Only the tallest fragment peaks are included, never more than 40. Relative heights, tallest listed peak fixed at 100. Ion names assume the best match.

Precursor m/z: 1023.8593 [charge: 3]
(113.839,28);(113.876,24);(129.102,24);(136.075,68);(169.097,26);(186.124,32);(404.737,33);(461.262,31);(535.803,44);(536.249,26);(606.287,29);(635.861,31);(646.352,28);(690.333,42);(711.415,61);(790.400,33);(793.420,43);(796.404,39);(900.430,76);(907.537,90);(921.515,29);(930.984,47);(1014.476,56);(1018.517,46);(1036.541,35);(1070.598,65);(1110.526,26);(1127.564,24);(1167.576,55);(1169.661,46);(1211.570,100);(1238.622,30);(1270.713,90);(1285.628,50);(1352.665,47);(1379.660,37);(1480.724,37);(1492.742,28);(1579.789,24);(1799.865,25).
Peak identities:
536.249	y4
796.404	y6
1014.476	y8
1127.564	y9
1285.628	y11
900.430	y17++
711.415	b7
404.737	b8++
907.537	b9
1070.598	b10
535.803	b10++
1169.661	b11
1270.713	b12
635.861	b12++
1110.526	y9-NH3
1211.570	y10-NH3
129.102	a2
136.075	Imm-Y
Plausible peptides:
  GVRLDGLPVYVTPGSCGLGTLSMFLNTC[+71.0371]K (toss-up, 40%)
  another sequence or form (toss-up, 60%)
Neutral mass: 3068.556 Da

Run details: Organism of origin: Akkermansia muciniphila ATCC BAA-835. Recorded for this sample: strain: MucT (ATCC BAA-835); material: cells; medium: basal medium; treatment: vehicle control; time: 21 h. The proteins underwent trypsin digestion. Precursors were fragmented using HCD; instrument: Orbitrap Exploris 480.